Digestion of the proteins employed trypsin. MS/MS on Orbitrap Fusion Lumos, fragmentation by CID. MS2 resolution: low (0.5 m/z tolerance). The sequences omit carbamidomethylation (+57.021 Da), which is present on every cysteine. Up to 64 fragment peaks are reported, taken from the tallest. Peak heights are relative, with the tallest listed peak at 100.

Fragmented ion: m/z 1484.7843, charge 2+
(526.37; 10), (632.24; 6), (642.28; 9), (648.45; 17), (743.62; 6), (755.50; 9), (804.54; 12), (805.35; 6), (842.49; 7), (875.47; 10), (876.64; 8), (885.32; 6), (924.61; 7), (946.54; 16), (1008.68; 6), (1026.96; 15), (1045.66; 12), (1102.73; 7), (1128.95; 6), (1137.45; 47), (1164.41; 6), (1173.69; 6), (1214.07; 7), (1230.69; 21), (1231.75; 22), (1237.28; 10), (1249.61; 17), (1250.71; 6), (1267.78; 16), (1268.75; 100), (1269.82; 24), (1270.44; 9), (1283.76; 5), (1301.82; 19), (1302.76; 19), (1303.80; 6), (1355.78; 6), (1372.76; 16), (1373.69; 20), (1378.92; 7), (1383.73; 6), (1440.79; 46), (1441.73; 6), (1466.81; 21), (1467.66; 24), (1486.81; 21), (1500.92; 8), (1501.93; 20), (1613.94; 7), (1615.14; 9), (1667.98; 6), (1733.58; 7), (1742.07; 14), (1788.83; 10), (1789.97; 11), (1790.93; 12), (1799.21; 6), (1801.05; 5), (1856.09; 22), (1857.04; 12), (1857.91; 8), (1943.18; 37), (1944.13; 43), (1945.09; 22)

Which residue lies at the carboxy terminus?
That is lysine (K).

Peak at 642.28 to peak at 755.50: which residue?
gap=113.22; residue=leucine or isoleucine (L/I); residue mass=113.08

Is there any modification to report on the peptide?
Modifications to report: none.

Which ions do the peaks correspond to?
y6 = 648.45, y7 = 804.54, y8 = 875.47, y9 = 946.54, y10 = 1045.66, y11 = 1173.69, y12 = 1230.69, y13 = 1301.82, y14 = 1372.76, y15 = 1500.92, y16 = 1613.94, y18 = 1742.07, y19 = 1799.21, y20 = 1856.09, y21 = 1943.18, y25++ = 1164.41, y27++ = 1249.61, b7 = 642.28, b8 = 755.50, y13-H2O = 1283.76, b11-H2O = 1008.68, y7 isotope = 805.35, y13 isotope = 1302.76, y20 isotope = 1857.04, y21 isotope = 1944.13

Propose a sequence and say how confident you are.
AAAEEGIITGISGGGALQAAGQVAARPEFAGK
Posterior probability: 0.99
Other contenders: none found

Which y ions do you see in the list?
y6, y7, y8, y9, y10, y11, y12, y13, y14, y15, y16, y18, y19, y20, y21, y25 and y27.

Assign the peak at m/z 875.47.
The m/z 875.47 peak is y8, meaning the last 8 residues (ARPEFAGK), charge 1+.